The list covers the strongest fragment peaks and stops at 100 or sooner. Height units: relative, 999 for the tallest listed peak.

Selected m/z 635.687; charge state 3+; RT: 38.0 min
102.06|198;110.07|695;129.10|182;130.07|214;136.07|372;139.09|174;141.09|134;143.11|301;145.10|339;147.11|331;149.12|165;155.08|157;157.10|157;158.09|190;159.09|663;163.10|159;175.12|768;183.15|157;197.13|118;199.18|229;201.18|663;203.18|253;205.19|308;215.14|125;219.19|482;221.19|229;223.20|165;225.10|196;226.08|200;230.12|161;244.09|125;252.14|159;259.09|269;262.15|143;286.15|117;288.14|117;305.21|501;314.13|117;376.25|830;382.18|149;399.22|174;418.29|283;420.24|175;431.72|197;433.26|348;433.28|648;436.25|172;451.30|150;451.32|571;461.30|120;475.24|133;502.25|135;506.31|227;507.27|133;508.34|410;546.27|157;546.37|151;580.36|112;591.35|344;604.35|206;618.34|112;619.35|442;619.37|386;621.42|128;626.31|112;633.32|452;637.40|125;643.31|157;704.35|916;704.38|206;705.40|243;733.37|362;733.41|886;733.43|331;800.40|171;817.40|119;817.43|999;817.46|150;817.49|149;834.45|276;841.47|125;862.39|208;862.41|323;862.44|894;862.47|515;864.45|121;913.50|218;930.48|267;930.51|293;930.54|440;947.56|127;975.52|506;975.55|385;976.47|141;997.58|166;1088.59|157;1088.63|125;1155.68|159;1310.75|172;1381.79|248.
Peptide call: [iTRAQ8plex]-AGWNELLIASFSHR, fairly confident, 90%
Molecular formula: C80[13C]7H133N24[15N]O23; Monoisotopic mass: 1904.0211 Da; Backbone bonds with an ion: 11 of 13; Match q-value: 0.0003; Observed mass: 1904.039 Da; Residues whose order the peaks leave open: F11-H13
Ion assignments:
* 175.12 = y1
* 546.27 = y4
* 633.32 = y5
* 704.35 = y6
* 817.43 = y7
* 930.51 = y8
* 376.25 = b1
* 433.28 = b2
* 619.35 = b3
* 733.41 = b4
* 862.44 = b5
* 975.52 = b6
* 1088.59 = b7
* 158.09 = y1-NH3
* 382.18 = y3-NH3
* 800.40 = y7-NH3
* 913.50 = y8-NH3
* 591.35 = a3
* 102.06 = Imm-E
* 110.07 = Imm-H
* 159.09 = Imm-W
* 305.21 = tag ion

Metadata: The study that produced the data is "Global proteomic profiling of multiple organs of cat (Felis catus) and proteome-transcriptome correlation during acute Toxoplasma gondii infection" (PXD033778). Species of origin: Felis catus. Experimental condition: time: 7 days post-infection. The digesting enzyme was trypsin. The mass spectrometer used for acquisition was TripleTOF 5600.